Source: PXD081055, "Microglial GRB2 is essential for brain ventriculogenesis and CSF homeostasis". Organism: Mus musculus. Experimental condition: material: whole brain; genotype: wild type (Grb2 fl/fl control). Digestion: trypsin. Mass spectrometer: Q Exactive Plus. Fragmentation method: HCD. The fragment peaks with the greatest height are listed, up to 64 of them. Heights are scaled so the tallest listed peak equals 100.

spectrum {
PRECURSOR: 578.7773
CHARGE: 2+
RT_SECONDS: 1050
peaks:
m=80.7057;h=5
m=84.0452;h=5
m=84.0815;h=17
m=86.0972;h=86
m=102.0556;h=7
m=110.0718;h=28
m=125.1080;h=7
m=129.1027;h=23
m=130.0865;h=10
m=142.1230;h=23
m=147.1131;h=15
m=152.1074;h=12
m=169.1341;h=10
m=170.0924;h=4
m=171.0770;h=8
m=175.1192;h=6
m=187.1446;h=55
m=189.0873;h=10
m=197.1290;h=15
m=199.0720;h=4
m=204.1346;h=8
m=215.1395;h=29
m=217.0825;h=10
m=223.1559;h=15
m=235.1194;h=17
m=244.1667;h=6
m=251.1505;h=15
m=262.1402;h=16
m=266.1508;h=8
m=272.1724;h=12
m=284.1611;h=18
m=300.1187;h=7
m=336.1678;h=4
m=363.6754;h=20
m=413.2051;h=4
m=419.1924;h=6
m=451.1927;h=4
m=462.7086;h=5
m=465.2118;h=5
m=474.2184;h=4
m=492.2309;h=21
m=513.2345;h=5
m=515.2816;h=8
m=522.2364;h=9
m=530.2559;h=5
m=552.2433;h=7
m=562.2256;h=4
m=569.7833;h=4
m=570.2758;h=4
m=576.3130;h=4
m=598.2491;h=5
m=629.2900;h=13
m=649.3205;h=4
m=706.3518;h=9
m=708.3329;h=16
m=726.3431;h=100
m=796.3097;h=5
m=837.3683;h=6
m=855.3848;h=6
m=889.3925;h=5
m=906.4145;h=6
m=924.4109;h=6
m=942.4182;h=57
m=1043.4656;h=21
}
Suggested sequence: LTSEPHTEDK (99%)
Chemical formula: C48H77N13O20
Calculated monoisotopic mass: 1155.5408 Da
Mass error: -0.6 ppm
Explained intensity: 77%
Backbone bonds with an ion: 8 of 9
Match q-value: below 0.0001
Protein: Ataxin-10 (Atxn10, P28658)
Protein positions: 289-298
Organism: Mus musculus
Order taken from the database: T7-E8
Annotation: [(84.0452, "imm E-H2O"), (84.0815, "imm K-NH3"), (86.0972, "imm L/I"), (102.0556, "imm E"), (110.0718, "imm H"), (129.1027, "y1-H2O"), (130.0865, "y1-NH3"), (147.1131, "y1"), (171.0770, "internal TS-H2O"), (187.1446, "a2"), (189.0873, "internal TS"), (197.1290, "b2-H2O"), (199.0720, "internal SE-H2O"), (215.1395, "b2"), (217.0825, "internal SE"), (235.1194, "internal PH"), (262.1402, "y2"), (284.1611, "b3-H2O"), (336.1678, "internal PHT"), (363.6754, "y6 2+"), (413.2051, "b4-H2O"), (419.1924, "y7-H2O 2+"), (451.1927, "internal SEPH"), (462.7086, "y8-H2O 2+"), (465.2118, "internal EPHT"), (474.2184, "y4-H2O"), (492.2309, "y4"), (513.2345, "y9-H2O 2+"), (522.2364, "y9 2+"), (629.2900, "y5"), (708.3329, "y6-H2O"), (726.3431, "y6"), (837.3683, "y7-H2O"), (855.3848, "y7"), (924.4109, "y8-H2O"), (942.4182, "y8"), (1043.4656, "y9")]